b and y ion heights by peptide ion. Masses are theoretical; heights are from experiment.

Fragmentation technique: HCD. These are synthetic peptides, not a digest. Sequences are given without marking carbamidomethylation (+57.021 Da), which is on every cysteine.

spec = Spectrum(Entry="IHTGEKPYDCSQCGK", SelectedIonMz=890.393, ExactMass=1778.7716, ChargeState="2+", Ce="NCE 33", productMz=np.array([204.134,251.150,352.198,364.165,538.262,666.357,739.286,765.322,833.851,1041.500,1114.429,1242.524,1428.588,1529.636]), h=np.array([22,100,29,46,22,26,16,32,40,14,99,15,29,50]), assignment=["y2","b2","b3","y3","b5","b6","y6","y13++","y14++","b9","y9","y10","y12","y13"])

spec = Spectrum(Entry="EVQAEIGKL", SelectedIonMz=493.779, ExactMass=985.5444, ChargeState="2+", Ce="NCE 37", productMz=np.array([132.102,229.118,260.197,317.218,357.177,428.214,430.302,559.345,630.382,758.441,855.457]), h=np.array([100,12,20,42,3,4,22,7,14,4,5]), assignment=["y1","b2","y2","y3","b3","b4","y4","y5","y6","y7","b8"])

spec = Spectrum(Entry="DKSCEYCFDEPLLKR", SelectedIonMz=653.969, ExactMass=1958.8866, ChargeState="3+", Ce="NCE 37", productMz=np.array([175.119,244.129,265.195,303.214,313.721,331.161,392.153,416.298,491.192,529.382,589.305,603.216,620.234,626.435,670.837,755.477,783.298,870.504,943.328,1017.573,1090.397,1177.603,1205.424,1340.667,1469.709]), h=np.array([29,9,2,12,24,3,3,22,5,21,3,2,16,100,1,27,12,27,7,18,2,10,5,3,2]), assignment=["y1","b2","y4++","y2","y5++","b3","b6++","y3","b4","y4","y9++","b9++","b5","y5","y10++","y6","b6","y7","b7","y8","b8","y9","b9","y10","y11"])

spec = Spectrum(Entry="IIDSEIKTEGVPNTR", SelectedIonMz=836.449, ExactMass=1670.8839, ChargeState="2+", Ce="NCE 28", productMz=np.array([227.175,342.202,487.262,501.272,557.814,558.277,586.331,643.352,665.852,671.361,723.365,772.395,779.907,799.456,873.442,900.504,1001.537,1029.546,1114.621,1185.636,1243.664,1445.723]), h=np.array([11,11,100,5,8,51,7,42,63,18,61,34,21,6,99,19,73,15,31,31,5,21]), assignment=["b2","b3","y4","y9++","y10++","b5","y5","y6","y12++","b6","y13++","y7","y14++","b7","y8","b8","y9","b9","y10","b11","y11","y13"])

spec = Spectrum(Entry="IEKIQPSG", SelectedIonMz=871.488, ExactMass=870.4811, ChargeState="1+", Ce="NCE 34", productMz=np.array([163.071,243.134,260.124,371.229,388.183,484.313,612.372,629.362,709.424,796.456]), h=np.array([39,29,49,50,20,100,66,12,3,3]), assignment=["y2","b2","y3","b3","y4","b4","b5","y6","b6","b7"])

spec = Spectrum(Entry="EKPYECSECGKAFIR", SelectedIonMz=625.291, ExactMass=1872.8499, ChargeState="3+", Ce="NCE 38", productMz=np.array([175.119,258.145,288.203,426.231,435.271,490.753,506.309,534.269,614.284,634.404,678.805,691.425,760.337,808.863,851.456,980.498,1067.530,1227.561,1356.604,1519.667]), h=np.array([79,9,20,19,38,6,100,20,60,18,53,70,52,46,80,39,69,73,52,17]), assignment=["y1","b2","y2","y7++","y3","y8++","y4","y9++","y10++","y5","y11++","y6","y12++","y13++","y7","y8","y9","y10","y11","y12"])

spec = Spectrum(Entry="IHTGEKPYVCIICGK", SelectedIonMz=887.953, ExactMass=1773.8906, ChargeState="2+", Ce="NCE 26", productMz=np.array([204.134,251.150,352.198,364.165,409.219,477.249,538.262,649.832,666.357,750.364,762.881,786.389,814.900,831.411,1025.542,1109.548,1185.572,1237.643,1298.656,1366.686,1411.740,1423.707,1524.755]), h=np.array([11,100,38,74,10,30,33,18,51,16,81,13,9,59,18,91,9,27,30,9,38,30,47]), assignment=["y2","b2","b3","y3","b4","y4","b5","b11++","b6","y6","y13++","b13++","b14++","y14++","b9","y9","b10","y10","b11","y11","b12","y12","y13"])